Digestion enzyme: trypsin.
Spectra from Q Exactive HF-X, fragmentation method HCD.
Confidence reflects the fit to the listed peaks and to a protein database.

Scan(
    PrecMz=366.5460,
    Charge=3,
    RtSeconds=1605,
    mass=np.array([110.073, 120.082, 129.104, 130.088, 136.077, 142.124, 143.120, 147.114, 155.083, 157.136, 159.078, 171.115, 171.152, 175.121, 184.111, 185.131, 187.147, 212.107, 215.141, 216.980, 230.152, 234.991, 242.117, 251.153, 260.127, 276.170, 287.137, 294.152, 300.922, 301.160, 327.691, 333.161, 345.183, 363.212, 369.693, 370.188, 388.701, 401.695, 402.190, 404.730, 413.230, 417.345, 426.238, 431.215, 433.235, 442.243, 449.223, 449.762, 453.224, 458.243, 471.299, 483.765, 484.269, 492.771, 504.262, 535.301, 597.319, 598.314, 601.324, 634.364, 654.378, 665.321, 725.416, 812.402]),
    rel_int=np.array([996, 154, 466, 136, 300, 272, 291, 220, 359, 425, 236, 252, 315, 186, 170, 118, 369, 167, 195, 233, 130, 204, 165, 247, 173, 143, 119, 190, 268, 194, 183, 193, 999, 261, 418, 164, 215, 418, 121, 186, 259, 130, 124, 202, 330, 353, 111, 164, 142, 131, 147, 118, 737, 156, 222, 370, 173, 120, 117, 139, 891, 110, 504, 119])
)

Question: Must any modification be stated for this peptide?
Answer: Modifications to report: none.

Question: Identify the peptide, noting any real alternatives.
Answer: ITGTAGIAHTR (0.99)

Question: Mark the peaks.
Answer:
Imm-H	110.073
y1	175.121
a2	187.147
b2	215.141
int TGT-H2O	242.117
int TGT	260.127
y2	276.170
int GTAG	287.137
y6²⁺	327.691
y7²⁺	363.212
y8-H2O²⁺	404.730
y3	413.230
b5-H2O	426.238
y9-H2O²⁺	433.235
y9²⁺	442.243
y10-H2O²⁺	483.765
y4	484.269
y10²⁺	492.771
y6	654.378
y7	725.416

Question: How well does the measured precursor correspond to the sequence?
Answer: The calculated m/z is 366.5402, so the error is +15.7 ppm.